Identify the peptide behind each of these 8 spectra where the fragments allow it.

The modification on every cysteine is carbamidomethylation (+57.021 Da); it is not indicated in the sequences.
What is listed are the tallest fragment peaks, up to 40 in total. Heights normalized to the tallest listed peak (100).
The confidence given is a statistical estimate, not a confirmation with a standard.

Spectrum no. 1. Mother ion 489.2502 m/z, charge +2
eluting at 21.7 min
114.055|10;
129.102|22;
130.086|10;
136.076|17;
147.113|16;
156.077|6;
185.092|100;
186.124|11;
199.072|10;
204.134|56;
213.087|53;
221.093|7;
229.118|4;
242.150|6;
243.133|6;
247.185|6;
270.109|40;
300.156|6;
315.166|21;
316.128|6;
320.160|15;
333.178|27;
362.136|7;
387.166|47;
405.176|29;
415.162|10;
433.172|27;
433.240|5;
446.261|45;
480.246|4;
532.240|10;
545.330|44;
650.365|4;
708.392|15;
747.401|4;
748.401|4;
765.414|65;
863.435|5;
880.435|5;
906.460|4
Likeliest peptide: [Delta:H(2)C(2)]-ADGYVLEGK
Certainty: 85%
Modified residues: an acetaldehyde adduct on the N-terminus; Monoisotopic mass: 976.4866 Da; Organism: Homo sapiens; Order not fixed by the main ion series: none
Peak identities:
mz,ion
129.102,y1-H2O
130.086,y1-NH3
136.076,imm Y
147.113,y1
185.092,a2
186.124,y2-H2O
204.134,y2
213.087,b2
221.093,int GY
243.133,int LE
270.109,b3
300.156,int LEG
315.166,y3-H2O
320.160,int GYV
333.178,y3
405.176,a4
415.162,b4-H2O
433.172,b4
446.261,y4
480.246,precursor-H2O 2+
532.240,b5
545.330,y5
708.392,y6
747.401,y7-H2O
765.414,y7
880.435,y8

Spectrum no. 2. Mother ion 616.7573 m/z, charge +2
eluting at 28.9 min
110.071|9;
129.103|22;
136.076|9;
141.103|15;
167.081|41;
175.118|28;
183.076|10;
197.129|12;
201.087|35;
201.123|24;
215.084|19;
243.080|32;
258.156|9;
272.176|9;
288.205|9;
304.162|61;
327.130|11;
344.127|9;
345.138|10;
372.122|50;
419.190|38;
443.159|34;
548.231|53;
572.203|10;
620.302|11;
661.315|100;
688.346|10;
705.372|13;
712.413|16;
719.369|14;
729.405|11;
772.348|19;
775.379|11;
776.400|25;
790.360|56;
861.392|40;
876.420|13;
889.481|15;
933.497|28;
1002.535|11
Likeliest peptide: [Glu->pyro-Glu]-EMEAELEDER
Certainty: 75%
Peak identities:
mz,ion
175.118,y1
183.076,int EA-H2O
201.087,int EA
215.084,a2
243.080,b2
304.162,y2
344.127,a3
372.122,b3
419.190,y3
443.159,b4
548.231,y4
572.203,b5
661.315,y5
772.348,y6-H2O
790.360,y6
861.392,y7

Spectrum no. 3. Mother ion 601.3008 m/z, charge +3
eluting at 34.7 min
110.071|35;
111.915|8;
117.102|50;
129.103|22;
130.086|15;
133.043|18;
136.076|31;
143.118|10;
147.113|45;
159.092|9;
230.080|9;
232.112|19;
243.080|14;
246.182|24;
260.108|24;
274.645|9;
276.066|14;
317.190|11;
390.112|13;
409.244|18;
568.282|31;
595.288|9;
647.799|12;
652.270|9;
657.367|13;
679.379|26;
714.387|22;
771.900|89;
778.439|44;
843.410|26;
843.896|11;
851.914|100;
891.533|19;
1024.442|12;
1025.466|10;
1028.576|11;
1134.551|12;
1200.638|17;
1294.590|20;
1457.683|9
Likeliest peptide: VCDNLGDHLVGNVYVK
Certainty: 99%
Modified residues: only the fixed ones; Monoisotopic mass: 1800.8829 Da; Order not fixed by the main ion series: G6-D7, G11-N12
Peak identities:
mz,ion
110.071,imm H
129.103,y1-H2O
130.086,y1-NH3
133.043,imm C(cam)
136.076,imm Y
147.113,y1
232.112,a2
246.182,y2
260.108,b2
276.066,int CD
409.244,y3
568.282,y15 3+
647.799,b12 2+
657.367,y12 2+
679.379,y6
714.387,y13 2+
771.900,y14 2+
778.439,y7
843.410,y15-NH3 2+
851.914,y15 2+
891.533,y8
1024.442,b9
1028.576,y9
1200.638,y11
1294.590,b12

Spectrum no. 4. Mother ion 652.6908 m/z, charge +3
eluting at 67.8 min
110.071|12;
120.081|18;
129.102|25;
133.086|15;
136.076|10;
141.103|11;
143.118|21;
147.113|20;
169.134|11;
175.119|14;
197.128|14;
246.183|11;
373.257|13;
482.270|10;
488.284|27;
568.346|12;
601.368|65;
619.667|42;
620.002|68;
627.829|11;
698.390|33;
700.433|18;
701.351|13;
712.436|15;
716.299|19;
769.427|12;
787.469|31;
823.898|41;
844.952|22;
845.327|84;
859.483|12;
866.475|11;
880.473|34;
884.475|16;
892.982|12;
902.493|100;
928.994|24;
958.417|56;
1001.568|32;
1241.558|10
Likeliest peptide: VPAGNWVLIEGVDQPIVK plus a sodium ion in place of a proton (+21.982 Da), site not determined
Certainty: 40%
Peak identities:
mz,ion
129.102,y1-H2O
147.113,y1
169.134,a2
197.128,b2
246.183,y2
619.667,y17 3+
620.002,y17 3+ M+1
844.952,y15 2+
880.473,y16 2+
928.994,y17 2+

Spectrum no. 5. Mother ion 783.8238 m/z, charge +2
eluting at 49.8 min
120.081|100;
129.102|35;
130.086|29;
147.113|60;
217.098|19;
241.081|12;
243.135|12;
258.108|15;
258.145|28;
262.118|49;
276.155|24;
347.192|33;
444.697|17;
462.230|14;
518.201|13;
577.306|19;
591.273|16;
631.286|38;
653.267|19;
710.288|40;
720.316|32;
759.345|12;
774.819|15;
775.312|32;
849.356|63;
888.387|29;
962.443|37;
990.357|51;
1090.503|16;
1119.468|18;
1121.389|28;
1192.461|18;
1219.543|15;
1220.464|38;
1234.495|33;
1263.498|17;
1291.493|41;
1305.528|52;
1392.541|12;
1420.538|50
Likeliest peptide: FNADEFEDMVAEK + a sodium ion in place of a proton (+21.982 Da) (site open)
Certainty: 90%
Organism: Homo sapiens
Peak identities:
mz,ion
120.081,imm F
129.102,y1-H2O
130.086,y1-NH3
147.113,y1
258.145,y2-H2O
262.118,b2
276.155,y2
347.192,y3
577.306,y5
653.267,y11 2+
710.288,y12 2+
774.819,precursor-H2O 2+
775.312,precursor-NH3 2+
990.357,b8
1119.468,y9
1121.389,b9
1192.461,a10
1220.464,b10
1234.495,y10
1263.498,a11
1291.493,b11
1305.528,y11
1392.541,a12
1420.538,b12

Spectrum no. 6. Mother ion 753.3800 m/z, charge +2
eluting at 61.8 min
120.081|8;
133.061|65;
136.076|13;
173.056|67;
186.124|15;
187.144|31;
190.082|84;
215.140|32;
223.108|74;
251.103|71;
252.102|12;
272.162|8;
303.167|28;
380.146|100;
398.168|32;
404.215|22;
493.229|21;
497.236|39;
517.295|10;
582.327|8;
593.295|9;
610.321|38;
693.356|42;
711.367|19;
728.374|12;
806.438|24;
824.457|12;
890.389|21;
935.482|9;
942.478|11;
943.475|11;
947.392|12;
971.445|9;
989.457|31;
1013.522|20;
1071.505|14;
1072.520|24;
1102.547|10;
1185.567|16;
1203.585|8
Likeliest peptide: SYELPDGQVITIGN
Certainty: 99%
Modified residues: none; Monoisotopic mass: 1504.7409 Da; Order not fixed by the main ion series: S1-Y2, P5-Q8
Peak identities:
mz,ion
133.061,y1
136.076,imm Y
173.056,y2-NH3
187.144,int IT-CO
190.082,y2
215.140,int IT
223.108,a2
251.103,b2
272.162,int TIG
303.167,y3
380.146,b3
398.168,int PDGQ
404.215,y4
493.229,b4
497.236,int PDGQV
517.295,y5
610.321,int PDGQVI
890.389,b8
971.445,b9-H2O
989.457,b9
1013.522,y10
1102.547,b10
1203.585,b11

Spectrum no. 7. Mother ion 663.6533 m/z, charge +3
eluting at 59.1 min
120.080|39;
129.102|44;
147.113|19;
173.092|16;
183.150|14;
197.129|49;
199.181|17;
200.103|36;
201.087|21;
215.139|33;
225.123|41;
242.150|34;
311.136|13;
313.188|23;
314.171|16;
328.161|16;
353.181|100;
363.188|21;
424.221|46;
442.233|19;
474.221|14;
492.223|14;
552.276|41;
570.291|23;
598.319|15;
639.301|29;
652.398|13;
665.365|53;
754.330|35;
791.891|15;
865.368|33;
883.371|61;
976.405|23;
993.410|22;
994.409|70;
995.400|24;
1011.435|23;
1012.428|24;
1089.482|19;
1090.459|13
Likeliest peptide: unknown

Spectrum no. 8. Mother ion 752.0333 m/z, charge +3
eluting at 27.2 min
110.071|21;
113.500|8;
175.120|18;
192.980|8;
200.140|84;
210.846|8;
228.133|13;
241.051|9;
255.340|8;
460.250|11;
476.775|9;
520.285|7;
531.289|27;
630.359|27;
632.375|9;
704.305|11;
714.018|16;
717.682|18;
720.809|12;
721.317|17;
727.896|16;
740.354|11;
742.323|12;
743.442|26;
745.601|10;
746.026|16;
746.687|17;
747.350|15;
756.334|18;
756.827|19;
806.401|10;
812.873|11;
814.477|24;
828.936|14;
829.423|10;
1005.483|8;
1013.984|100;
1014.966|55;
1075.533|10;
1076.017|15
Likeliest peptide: NIDDGT[Dehydrated]SDRPYSHALVAGIDR
Certainty: 15%
Other contenders: NID[Dehydrated]DGTSDRPYSHALVAGIDR, 10%; NIDD[Dehydrated]GTSDRPYSHALVAGIDR, 10%
These differ only in where the modification sits.
Peak identities for the first candidate:
mz,ion
110.071,imm H
175.120,y1
200.140,a2
228.133,b2
460.250,y4
531.289,y5
630.359,y6
714.018,y20 3+
720.809,b13 2+
721.317,b13 2+ M+1
727.896,y13 2+
743.442,y7
746.026,precursor-H2O 3+
756.334,b14 2+
812.873,b15 2+
814.477,y8
828.936,y15 2+
1005.483,y19-NH3 2+
1013.984,y19 2+

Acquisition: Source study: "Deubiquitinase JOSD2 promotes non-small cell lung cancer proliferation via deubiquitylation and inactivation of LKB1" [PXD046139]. Organism: Homo sapiens. The study asks how the deubiquitinase JOSD2 promotes non-small cell lung cancer growth, and it identifies LKB1 as a substrate whose kinase activity JOSD2 suppresses. Conditions of this sample: material: cell lysate affinity pull-down. Digestion was done with trypsin. Run on Q Exactive Plus, fragmented with HCD.